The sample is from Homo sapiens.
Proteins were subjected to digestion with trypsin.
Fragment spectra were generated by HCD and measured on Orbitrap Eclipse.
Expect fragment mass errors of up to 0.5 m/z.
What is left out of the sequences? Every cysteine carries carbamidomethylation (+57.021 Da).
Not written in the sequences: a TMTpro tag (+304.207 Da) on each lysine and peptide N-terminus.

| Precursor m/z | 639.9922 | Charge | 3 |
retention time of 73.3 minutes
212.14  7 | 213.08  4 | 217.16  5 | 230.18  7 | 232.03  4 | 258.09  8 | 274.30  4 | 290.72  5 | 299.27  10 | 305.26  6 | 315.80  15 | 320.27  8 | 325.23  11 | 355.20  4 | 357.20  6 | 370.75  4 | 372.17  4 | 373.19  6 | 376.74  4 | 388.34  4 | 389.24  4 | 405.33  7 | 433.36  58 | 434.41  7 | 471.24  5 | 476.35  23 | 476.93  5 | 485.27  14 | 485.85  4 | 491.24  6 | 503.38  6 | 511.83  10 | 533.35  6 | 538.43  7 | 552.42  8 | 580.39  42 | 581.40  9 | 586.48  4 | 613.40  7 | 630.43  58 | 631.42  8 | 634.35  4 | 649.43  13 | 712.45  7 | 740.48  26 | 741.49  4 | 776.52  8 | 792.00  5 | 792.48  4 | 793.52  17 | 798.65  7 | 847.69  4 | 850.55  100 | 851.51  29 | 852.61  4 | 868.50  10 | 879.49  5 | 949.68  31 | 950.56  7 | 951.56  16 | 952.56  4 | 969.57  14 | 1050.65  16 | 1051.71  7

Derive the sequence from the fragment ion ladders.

The 3+ precursor at m/z 639.9922 corresponds to a neutral mass of 1916.955 Da.

Starting from water plus a proton (19.018), the y series reads from the C-terminus:
y2 274.30: +255.28 = perhaps R + V (order unknown)
y4 533.35: +259.05 = perhaps C(+57.02) + V, or M + Q (order unknown)
y5 630.43: +97.08 = P
y6 793.52: +163.09 = Y
y7 850.55: +57.03 = G
y8 949.68: +99.13 = V
y9 1050.65: +100.97 = T
The last y ion falls 867.31 short of MH+, which corresponds to perhaps K(+304.21) + M, after taking off the terminal +304.21 (order unknown)

b ladder from the N-terminus, baseline proton = 1.007:
b1 433.36: +432.35 = Q with the terminal +304.21
b2 580.39: +147.03 = F
b3 740.48: +160.09 = C(+57.02)
b4 868.50: +128.02 = Q
b5 969.57: +101.07 = T

The steps fix QFCQTVGYP{259.05}{255.28}, where a mass stands for residues that they leave open.

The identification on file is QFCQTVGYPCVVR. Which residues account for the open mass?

- C(cam)V: calculated 259.099, observed 259.05
- VR: calculated 255.170, observed 255.28
Peptide mass: 1916.956 Da (calculated).

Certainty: almost certain, 99%
Identified fragments: 274.30 [y2]; 315.80 [y5^2+]; 405.33 [a1]; 433.36 [b1]; 434.41 [b1 isotope]; 533.35 [y4]; 552.42 [a2]; 580.39 [b2]; 581.40 [b2 isotope]; 613.40 [y5-17]; 630.43 [y5]; 631.42 [y5 isotope]; 712.45 [a3]; 740.48 [b3]; 741.49 [b3 isotope]; 793.52 [y6]; 850.55 [y7]; 868.50 [b4]; 949.68 [y8]; 950.56 [y8 isotope]; 951.56 [b5-18]; 969.57 [b5]; 1050.65 [y9]; 1051.71 [y9 isotope]